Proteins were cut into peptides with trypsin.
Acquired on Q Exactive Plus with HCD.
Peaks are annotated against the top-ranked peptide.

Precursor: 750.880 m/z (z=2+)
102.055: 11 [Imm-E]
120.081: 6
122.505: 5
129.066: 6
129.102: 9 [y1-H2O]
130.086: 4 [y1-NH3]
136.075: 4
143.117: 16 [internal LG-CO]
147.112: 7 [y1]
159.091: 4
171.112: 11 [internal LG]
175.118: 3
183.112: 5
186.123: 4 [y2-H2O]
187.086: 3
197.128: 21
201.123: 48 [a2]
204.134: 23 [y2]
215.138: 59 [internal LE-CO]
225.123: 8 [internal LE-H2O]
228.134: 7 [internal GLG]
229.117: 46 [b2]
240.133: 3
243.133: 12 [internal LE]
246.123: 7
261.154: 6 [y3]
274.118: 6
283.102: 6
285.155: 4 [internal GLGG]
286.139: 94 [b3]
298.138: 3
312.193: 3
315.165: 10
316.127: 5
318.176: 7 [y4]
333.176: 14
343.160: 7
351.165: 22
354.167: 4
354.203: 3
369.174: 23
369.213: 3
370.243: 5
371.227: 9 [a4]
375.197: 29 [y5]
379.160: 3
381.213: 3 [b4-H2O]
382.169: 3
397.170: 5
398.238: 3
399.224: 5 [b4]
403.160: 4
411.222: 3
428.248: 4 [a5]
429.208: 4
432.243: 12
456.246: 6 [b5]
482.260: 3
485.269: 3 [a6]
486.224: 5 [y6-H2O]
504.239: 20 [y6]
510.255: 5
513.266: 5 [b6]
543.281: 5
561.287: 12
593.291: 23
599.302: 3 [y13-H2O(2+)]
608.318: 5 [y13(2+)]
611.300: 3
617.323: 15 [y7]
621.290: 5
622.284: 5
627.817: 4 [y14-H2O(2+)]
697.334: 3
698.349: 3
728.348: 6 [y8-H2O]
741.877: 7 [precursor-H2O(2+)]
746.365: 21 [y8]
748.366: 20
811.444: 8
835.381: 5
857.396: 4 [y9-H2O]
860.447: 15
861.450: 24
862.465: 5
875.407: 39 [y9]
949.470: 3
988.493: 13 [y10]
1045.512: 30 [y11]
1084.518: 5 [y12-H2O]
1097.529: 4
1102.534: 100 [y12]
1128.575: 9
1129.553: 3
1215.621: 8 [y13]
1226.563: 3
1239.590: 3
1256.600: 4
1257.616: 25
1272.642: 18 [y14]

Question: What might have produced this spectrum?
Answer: DLGLGGLEELEGGGGK (99%)

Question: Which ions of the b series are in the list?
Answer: b2, b3, b4, b5 and b6.